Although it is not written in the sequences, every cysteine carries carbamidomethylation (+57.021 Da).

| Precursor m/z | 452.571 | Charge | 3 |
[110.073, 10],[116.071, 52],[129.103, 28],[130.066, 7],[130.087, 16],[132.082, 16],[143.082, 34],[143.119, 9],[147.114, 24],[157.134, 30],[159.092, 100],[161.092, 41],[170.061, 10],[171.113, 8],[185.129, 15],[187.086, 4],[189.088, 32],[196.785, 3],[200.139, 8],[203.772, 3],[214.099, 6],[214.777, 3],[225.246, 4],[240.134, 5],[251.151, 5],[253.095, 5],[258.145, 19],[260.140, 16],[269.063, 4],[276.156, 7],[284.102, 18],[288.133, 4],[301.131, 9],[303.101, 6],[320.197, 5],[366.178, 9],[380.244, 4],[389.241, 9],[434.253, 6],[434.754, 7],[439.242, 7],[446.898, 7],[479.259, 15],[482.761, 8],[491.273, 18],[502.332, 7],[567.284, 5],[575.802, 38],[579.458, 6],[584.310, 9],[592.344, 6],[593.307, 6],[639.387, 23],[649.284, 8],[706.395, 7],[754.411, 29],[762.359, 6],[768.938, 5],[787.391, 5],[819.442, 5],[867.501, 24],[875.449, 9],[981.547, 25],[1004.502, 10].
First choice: STWNLDHIIEK
Conf.: 99%
Molecular formula: C61H94N16O19 | Calculated mass: 1354.6881 Da | Share of listed intensity explained: 61% | Bond coverage: 9 of 10 | From protein: DNA fragmentation factor subunit beta (DFFB, O76075) | Protein's organism: Homo sapiens
Peak assignments:
110.07 immonium H
129.10 y1-H2O
130.07 y2-NH3^2
130.09 y1-NH3
147.11 y1
159.09 immonium W
161.09 a2
189.09 b2
251.15 HI internal
253.10 DH internal
258.15 y2-H2O
260.14 TW-CO internal
276.16 y2
288.13 TW internal
301.13 WN internal
320.20 y5^2
366.18 LDH internal
389.24 y3
434.25 y7^2
446.90 precursor-NH3^3
482.76 y8-NH3^2
491.27 y8^2
502.33 y4
575.80 y9-NH3^2
584.31 y9^2
639.39 y5
754.41 y6
867.50 y7
981.55 y8

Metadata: The sample is from Homo sapiens. Note that fragmentation was by HCD.